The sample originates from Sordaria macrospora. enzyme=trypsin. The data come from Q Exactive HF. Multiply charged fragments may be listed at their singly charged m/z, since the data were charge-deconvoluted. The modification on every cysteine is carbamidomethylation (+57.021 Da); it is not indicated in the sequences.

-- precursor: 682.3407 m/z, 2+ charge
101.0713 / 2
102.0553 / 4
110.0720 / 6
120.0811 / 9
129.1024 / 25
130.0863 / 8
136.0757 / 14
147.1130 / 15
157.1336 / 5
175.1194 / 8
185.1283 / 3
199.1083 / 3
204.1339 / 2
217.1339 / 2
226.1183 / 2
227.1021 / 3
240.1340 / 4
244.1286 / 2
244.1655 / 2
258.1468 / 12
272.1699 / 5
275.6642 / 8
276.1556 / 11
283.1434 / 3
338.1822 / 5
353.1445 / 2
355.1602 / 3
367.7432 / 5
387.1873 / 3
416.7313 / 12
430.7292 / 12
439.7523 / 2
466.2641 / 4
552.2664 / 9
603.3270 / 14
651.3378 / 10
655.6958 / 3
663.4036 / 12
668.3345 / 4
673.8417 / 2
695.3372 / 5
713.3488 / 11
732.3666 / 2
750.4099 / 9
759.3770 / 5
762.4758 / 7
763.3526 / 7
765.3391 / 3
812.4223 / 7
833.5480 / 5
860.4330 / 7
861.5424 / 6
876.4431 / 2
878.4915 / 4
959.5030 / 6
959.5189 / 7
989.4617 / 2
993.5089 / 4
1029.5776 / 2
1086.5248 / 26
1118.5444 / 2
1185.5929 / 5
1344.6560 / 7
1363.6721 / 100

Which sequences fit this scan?
(pyro)-QTSADKVVFEEK
Certainty: 0.99

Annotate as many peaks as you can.
| m/z | ion |
|---|---|
| 1363.6721 | prec+ |
| 129.1024 | y1-H2O+ |
| 147.1130 | y1+ |
| 258.1468 | y2-H2O+ |
| 276.1556 | y2+ |
| 713.3488 | b7+ |
| 651.3378 | y5+ |
| 552.2664 | y4+ |
| 120.0811 | imm(F) |
| 750.4099 | y6+ |
| 130.0863 | y1-NH3+ |
| 812.4223 | b8+ |
| 695.3372 | b7-H2O+ |
| 993.5089 | y8+ |
| 878.4915 | y7+ |
| 102.0553 | imm(E) |
| 387.1873 | y3-H2O+ |
| 101.0713 | imm(Q) |
| 439.7523 | y7++ |
| 353.1445 | b4-H2O+ |

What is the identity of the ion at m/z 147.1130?
What appears at m/z 147.1130 is y1+, namely the last residue (K), charge 1+.

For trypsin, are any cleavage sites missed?
Missed after K6; count 1.